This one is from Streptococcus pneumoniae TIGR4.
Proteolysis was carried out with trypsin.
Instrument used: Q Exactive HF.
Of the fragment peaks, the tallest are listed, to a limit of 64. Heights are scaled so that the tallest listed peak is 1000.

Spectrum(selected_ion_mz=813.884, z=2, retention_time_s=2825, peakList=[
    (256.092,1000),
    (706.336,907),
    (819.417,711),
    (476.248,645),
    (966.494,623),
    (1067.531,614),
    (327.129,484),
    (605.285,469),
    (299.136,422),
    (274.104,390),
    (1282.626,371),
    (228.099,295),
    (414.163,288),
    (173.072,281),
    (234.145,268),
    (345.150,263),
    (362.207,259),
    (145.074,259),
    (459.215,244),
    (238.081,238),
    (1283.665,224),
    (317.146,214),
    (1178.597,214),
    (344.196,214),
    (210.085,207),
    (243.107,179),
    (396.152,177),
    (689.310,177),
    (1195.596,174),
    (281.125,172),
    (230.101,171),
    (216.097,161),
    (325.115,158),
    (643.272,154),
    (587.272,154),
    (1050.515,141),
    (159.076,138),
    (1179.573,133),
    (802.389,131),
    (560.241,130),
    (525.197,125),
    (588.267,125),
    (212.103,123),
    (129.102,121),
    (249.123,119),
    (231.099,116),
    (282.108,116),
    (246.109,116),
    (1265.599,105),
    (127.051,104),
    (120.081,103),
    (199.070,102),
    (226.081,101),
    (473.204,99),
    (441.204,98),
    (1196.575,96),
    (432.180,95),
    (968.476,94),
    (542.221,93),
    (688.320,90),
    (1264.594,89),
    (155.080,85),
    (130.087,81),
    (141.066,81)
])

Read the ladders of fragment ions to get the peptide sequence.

Charge 2+ and m/z 813.884 put the neutral mass of the precursor at 1625.753 Da.

y series, C-terminal residue first, counted from water plus a proton (19.018):
y2 234.145: +215.127 = possibly K + S (order not shown)
y3 362.207: +128.062 = Q
y4 476.248: +114.041 = N
y5 605.285: +129.037 = E
y6 706.336: +101.051 = T
y7 819.417: +113.081 = L/I
y8 966.494: +147.077 = F
y9 1067.531: +101.037 = T
y10 1195.596: +128.065 = Q
y11 1282.626: +87.030 = S
From the final y ion to the full peptide (MH+): 344.13 = a gap, not read here

b series from the N-terminal end, starting value H+ (1.007):
b(n) 274.104: +273.097 = possibly C(+57.02) + L/I, or S + W (order not shown)
b(n) 432.180: +158.076 = possibly A + S, or G + T (order not shown)
b(n) 560.241: +128.061 = Q

b 274.104 plus y 1282.626 differs from the neutral mass plus two protons by 71.04 = A

Putting the steps together: [gap 273.097]ASQTFLTENQ[gap 215.127]. This is not a full sequence. Mass does not tell L from I, so L stands for either.

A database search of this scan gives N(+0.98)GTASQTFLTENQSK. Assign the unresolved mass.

Gap 273.097 -> N(+0.98)GT (273.096)
Gap 215.127 -> SK (215.127)
The peptide's calculated mass is 1625.753 Da.

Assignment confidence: firm
Marked peaks: 256.092 is b3-H2O | 706.336 is y6 | 819.417 is y7 | 476.248 is y4 | 966.494 is y8 | 1067.531 is y9 | 327.129 is b4-H2O | 605.285 is y5 | 299.136 is int. SQT-H2O | 274.104 is b3 | 1282.626 is y11 | 414.163 is b5-H2O | 234.145 is y2 | 362.207 is y3 | 459.215 is y4-NH3 | 317.146 is int. SQT | 344.196 is y3-H2O | 243.107 is int. NQ | 689.310 is y6-NH3 | 1195.596 is y10 | 216.097 is int. SQ | 643.272 is b7-H2O | 587.272 is y5-H2O | 1050.515 is y9-NH3 | 159.076 is int. GT | 802.389 is y7-NH3 | 560.241 is b6 | 588.267 is y5-NH3 | 129.102 is y1-H2O | 249.123 is int. TF | 231.099 is int. TE | 246.109 is a3 | 1265.599 is y11-NH3 | 120.081 is immonium F | 432.180 is b5 | 542.221 is b6-H2O | 688.320 is y6-H2O | 1264.594 is y11-H2O | 130.087 is y1-NH3 | 141.066 is int. GT-H2O